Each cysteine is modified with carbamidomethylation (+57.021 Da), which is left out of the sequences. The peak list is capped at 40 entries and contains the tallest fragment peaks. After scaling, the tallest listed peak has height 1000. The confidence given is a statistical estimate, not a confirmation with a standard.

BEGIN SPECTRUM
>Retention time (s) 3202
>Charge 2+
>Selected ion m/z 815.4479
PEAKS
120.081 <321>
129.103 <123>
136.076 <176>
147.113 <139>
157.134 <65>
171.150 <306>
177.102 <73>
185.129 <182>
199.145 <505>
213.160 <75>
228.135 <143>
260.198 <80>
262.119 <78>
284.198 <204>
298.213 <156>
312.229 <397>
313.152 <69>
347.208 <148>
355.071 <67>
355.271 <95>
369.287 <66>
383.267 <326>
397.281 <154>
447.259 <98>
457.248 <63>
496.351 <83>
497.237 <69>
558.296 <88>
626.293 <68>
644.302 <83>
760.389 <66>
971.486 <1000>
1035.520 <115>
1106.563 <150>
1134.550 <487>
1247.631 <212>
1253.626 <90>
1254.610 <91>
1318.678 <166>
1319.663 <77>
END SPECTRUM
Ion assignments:
m/z 147.113: y1
m/z 457.248: y3
m/z 558.296: y4
m/z 760.389: y6
m/z 971.486: y8
m/z 1134.550: y9
m/z 1247.631: y10
m/z 1318.678: y11
m/z 199.145: b2
m/z 312.229: b3
m/z 383.267: b4
m/z 496.351: b5
m/z 129.103: y1-H2O
m/z 171.150: a2
m/z 355.271: a4
m/z 157.134: internal LA-CO
m/z 185.129: internal LA
m/z 213.160: internal VL
m/z 284.198: internal VLA
m/z 298.213: internal LAL
m/z 313.152: internal PNT
m/z 397.281: internal VLAL
m/z 120.081: immonium F
m/z 136.076: immonium Y
Possible peptides:
* VVLALYPNTTTFYK 0.99
Mods: none
Calculated mass: 1628.8814 Da
Precursor error: -0.1 ppm
Bond coverage: 9 of 13
From protein: SGF29 C-terminal domain-containing protein (FUG_LOCUS542132, A0A2H3GTI2)
Observed mass: 1628.881 Da
Order not shown by the fragments: P7-N8, F12-Y13

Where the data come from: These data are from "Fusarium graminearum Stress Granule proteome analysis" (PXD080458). Sample organism: Fusarium graminearum. The study characterises heat shock-induced stress granule-like structures in the wheat pathogen Fusarium graminearum, using purification followed by RNA-seq and proteomics. Proteins in the stress granule-enriched fraction were compared with whole-cell lysate under heat shock to find putative stress granule components, such as the mRNA export factor FgYra1. The sample: extract: stress granule-enriched fraction. The digest was prepared with trypsin. The experiment used Q Exactive as its mass spectrometer.